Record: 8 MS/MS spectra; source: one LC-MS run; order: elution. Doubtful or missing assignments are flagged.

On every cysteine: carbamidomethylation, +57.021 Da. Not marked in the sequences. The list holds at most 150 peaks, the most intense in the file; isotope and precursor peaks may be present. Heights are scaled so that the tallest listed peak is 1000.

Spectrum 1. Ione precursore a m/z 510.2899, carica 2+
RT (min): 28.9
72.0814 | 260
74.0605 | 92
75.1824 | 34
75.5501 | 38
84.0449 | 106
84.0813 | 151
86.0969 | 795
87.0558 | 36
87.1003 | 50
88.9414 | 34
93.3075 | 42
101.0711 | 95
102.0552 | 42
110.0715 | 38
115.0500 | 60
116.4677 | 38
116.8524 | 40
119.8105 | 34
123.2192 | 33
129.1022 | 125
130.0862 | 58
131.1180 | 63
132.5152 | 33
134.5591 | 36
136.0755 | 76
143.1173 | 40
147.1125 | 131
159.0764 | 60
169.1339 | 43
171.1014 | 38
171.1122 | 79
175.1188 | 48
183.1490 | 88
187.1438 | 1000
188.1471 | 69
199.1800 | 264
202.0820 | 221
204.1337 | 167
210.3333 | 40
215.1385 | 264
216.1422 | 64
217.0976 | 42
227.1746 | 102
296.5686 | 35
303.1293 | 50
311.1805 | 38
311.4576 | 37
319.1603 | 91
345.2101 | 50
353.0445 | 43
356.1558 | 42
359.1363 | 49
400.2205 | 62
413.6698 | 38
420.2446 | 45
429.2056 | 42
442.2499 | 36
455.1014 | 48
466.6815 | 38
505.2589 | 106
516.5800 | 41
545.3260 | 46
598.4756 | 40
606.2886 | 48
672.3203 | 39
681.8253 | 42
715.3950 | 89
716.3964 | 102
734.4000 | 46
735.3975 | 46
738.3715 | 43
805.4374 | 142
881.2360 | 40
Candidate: TLASGAVSSVK - 0.65; alternatively none of these - 0.35
Peaks accounted for: 72.08 is immonium V | 74.06 is a1 | 84.08 is immonium K-NH3 | 86.10 is immonium L/I | 87.10 is immonium L/I isotope | 129.10 is y1-H2O | 130.09 is y1-NH3 | 143.12 is internal AV-CO | 147.11 is y1 | 159.08 is internal AS | 171.11 is internal AV | 187.14 is a2 | 188.15 is a2 isotope | 215.14 is b2 | 216.14 is b2 isotope | 420.24 is y4 | 716.40 is y8-H2O | 734.40 is y8 | 805.44 is y9
Probably mixed in: SNTPISVDGK (2+), giving 202.08 is b2 | 204.13 is y2 | 303.13 is b3 | 319.16 is y3 | 505.26 is y5 | 715.40 is y7

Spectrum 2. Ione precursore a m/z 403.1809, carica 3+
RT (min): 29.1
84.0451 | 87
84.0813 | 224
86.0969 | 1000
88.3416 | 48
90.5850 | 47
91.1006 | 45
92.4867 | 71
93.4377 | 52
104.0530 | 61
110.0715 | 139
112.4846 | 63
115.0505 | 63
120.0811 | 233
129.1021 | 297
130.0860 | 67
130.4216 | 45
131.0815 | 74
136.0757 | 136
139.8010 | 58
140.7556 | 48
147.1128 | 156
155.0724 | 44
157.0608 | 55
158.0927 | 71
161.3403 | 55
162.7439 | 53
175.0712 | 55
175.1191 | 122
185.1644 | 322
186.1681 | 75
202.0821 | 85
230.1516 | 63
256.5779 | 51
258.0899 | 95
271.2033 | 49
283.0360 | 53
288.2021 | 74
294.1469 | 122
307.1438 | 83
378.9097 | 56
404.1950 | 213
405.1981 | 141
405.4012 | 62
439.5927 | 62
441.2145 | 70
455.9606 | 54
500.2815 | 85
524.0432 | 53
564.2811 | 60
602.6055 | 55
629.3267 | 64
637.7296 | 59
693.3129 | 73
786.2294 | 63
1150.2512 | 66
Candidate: unidentified

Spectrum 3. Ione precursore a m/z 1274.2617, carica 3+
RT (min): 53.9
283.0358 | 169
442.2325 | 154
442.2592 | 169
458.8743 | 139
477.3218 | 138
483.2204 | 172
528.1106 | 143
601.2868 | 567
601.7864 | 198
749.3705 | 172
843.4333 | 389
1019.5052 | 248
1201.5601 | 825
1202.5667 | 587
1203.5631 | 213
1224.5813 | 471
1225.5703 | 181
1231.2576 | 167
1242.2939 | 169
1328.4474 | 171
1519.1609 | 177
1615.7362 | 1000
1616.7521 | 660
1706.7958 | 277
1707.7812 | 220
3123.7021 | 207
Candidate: unknown

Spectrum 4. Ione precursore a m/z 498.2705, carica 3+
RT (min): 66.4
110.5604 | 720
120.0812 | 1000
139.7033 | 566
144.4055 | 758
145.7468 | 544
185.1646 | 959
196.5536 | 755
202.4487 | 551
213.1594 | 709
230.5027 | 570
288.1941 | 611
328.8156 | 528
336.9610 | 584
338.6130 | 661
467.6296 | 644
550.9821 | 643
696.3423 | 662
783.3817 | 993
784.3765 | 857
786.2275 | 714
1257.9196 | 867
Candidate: unidentified

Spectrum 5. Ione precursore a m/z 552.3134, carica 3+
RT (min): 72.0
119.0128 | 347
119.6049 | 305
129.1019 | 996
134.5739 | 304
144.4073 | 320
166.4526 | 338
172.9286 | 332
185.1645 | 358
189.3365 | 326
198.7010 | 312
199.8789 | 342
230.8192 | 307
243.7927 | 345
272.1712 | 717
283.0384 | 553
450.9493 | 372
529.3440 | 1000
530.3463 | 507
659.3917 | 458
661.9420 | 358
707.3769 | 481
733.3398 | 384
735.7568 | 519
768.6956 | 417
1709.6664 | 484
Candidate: KIPVPIRDFTSEPR - 0.60; alternatively none of these - 0.40
Peaks accounted for: 272.17 is y2 | 707.38 is y12++

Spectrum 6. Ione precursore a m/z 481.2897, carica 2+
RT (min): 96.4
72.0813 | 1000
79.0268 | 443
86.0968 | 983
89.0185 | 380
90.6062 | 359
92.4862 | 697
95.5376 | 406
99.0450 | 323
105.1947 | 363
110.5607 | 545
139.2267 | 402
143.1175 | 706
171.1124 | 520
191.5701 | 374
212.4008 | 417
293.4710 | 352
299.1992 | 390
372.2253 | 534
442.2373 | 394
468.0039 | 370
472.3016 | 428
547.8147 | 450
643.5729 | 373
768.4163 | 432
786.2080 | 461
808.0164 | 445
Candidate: no confident match

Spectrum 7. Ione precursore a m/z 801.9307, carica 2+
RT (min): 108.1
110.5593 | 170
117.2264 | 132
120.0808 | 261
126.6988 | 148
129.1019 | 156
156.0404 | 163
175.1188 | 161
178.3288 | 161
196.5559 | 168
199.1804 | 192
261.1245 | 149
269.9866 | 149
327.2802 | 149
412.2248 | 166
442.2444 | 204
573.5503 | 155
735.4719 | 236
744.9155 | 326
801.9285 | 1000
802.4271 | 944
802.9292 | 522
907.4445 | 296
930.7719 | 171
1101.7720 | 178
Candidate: no confident match

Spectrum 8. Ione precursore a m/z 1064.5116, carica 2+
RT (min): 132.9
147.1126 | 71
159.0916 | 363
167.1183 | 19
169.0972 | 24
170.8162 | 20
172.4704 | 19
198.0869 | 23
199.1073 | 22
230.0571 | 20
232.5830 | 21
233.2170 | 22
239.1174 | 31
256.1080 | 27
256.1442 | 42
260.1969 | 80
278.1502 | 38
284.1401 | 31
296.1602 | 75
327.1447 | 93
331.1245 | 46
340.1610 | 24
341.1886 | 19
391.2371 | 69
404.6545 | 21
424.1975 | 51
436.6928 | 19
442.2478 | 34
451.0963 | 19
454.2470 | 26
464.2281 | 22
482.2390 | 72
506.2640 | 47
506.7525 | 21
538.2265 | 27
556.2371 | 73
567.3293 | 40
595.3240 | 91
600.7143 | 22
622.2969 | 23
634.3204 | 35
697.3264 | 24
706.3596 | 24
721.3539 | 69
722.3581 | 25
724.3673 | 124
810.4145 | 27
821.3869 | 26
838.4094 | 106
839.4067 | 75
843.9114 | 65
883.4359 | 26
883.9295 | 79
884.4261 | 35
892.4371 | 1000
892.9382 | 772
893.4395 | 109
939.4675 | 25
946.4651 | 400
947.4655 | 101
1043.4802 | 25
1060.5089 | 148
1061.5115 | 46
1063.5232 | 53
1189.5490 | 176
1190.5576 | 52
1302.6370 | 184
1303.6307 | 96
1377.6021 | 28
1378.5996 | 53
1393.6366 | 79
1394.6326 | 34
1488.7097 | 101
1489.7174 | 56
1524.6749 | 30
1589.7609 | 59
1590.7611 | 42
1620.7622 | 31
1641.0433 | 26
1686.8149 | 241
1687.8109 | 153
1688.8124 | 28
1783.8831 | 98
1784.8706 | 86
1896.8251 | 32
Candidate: unidentified

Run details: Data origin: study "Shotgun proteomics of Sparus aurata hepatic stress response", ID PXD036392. The material is from Sparus aurata. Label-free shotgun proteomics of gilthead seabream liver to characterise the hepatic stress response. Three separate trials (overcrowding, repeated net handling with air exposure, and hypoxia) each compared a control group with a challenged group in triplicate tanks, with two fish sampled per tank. Sample details: material: liver; trial: net handling; time: 45 days. Proteins were proteolysed with trypsin. Instrument of acquisition: Q Exactive.